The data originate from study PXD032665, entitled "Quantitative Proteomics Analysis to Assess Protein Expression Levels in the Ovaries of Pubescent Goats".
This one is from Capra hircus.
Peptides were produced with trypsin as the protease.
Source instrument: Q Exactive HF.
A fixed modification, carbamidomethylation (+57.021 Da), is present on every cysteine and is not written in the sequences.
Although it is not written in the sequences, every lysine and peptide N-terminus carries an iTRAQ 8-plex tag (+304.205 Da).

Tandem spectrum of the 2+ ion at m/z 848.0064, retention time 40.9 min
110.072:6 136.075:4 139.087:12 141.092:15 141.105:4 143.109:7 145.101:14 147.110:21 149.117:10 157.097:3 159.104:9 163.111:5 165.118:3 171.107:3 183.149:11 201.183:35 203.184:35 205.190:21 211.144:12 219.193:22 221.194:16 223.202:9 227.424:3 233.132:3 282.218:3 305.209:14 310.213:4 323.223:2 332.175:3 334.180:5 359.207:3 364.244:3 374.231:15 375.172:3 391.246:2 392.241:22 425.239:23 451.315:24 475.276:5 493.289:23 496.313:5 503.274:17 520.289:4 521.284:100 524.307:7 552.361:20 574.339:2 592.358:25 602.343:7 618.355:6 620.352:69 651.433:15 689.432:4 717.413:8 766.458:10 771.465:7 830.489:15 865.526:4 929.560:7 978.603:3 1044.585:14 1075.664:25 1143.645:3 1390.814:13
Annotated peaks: y1+ +K = 451.315 | y2+ +T = 552.361 | y3+ +V = 651.433 | y4+ +D = 766.458 | y5+ +V = 865.526 | y6+ +L = 978.603 | y7+ +P = 1075.664 | b1+ +S = 392.241 | b2+ +E = 521.284 | b3+ +V = 620.352 | b4+ +P = 717.413 | b5+ +L = 830.489 | b6+ +V = 929.560 | b7+ +D = 1044.585 | b8+ +V = 1143.645 | b2-H2O+ = 503.274 | b3-H2O+ = 602.343 | a1+ = 364.244 | a2+ = 493.289 | a3+ = 592.358 | internal PL-CO = 183.149 | internal PL = 211.144 | internal VPL = 310.213 | internal PLVD = 425.239 | internal PLVDV = 524.307 | whole tag = 305.209
Best match: SEVPLVDVTK
Reliability: 0.99
Alternatives: none
Modified residues: only the fixed ones | Calculated monoisotopic mass: 1694.0076 Da | Precursor error: -5.5 ppm | Intensity explained: 59% | Bond coverage: 9 of 9 | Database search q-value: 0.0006 | Stretches of unproven order: none